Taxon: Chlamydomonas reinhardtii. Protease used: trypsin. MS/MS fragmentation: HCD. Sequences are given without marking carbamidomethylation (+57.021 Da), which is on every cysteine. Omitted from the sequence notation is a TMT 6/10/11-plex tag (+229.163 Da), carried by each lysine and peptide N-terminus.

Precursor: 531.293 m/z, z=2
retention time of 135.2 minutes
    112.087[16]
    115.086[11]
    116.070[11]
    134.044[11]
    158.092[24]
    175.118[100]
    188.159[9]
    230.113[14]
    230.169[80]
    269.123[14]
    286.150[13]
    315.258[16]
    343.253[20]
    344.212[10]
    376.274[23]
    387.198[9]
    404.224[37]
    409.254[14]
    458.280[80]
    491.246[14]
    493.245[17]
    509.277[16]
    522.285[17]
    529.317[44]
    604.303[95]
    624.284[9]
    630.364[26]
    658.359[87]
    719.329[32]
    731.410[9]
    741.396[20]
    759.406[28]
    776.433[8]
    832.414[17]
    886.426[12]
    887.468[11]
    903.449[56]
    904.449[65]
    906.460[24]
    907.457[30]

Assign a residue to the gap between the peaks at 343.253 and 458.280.
The gap equals 115.027 and corresponds to aspartate (D), which has a residue mass of 115.027.

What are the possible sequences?
  LDAETQR: 99%

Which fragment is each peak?
m/z 112.087: immonium R-NH3
m/z 158.092: y1-NH3
m/z 175.118: y1
m/z 230.113: int TQ
m/z 230.169: intact tag
m/z 286.150: y2-NH3
m/z 315.258: a1
m/z 343.253: b1
m/z 387.198: y3-NH3
m/z 404.224: y3
m/z 458.280: b2
m/z 522.285: parent-H2O²⁺
m/z 529.317: b3
m/z 604.303: y5
m/z 630.364: a4
m/z 658.359: b4
m/z 719.329: y6
m/z 731.410: a5
m/z 741.396: b5-H2O
m/z 759.406: b5
m/z 887.468: b6

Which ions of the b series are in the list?
b1, b2, b3, b4, b5 and b6.

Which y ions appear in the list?
y1, y3, y5 and y6.